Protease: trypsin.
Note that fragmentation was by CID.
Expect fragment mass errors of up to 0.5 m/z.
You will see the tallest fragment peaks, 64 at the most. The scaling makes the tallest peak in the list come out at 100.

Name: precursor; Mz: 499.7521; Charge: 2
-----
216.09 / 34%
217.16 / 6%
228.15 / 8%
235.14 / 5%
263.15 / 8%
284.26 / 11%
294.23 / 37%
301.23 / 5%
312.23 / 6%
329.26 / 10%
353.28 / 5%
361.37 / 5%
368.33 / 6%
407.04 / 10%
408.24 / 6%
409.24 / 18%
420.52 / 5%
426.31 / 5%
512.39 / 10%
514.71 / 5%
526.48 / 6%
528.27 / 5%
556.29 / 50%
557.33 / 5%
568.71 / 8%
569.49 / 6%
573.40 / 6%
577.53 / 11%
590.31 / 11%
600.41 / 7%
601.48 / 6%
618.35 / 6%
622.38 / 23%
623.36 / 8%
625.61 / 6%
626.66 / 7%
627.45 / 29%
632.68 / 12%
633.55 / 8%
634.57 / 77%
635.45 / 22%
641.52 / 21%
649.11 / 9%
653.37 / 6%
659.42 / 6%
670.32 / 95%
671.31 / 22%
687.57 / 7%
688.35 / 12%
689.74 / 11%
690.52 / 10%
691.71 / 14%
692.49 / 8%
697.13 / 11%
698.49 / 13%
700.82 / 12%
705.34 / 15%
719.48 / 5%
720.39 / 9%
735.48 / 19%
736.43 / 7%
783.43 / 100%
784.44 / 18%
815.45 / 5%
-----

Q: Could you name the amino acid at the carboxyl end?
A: The residue is lysine (K).

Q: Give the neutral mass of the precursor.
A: Evaluating 2 × (m/z − 1.00728) gives 997.490 Da.

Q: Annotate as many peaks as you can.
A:
294.23,y2 +FK
409.24,y3 +D
556.29,y4 +F
670.32,y5 +N
783.43,y6 +I
216.09,b2 +TN
329.26,b3 +I
590.31,b5 +NF
705.34,b6 +D
653.37,y5-17
312.23,b3-17
426.31,b4-17
688.35,b6-17
301.23,a3
557.33,y4 13C
671.31,y5 13C
784.44,y6 13C

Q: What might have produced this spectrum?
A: TNINFDFK (0.99)

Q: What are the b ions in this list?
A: b2, b3, b5 and b6.

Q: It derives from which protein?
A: Beta-ketoacyl-ACP reductase (AZI87_08240, A0A161PUN5, Bdellovibrio bacteriovorus), residues 2 to 9; number of other genes with the same peptide: 2.

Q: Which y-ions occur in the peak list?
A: y2, y3, y4, y5 and y6.

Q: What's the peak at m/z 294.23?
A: Identity of m/z 294.23: y2 - the last 2 residues (FK), charge 1+.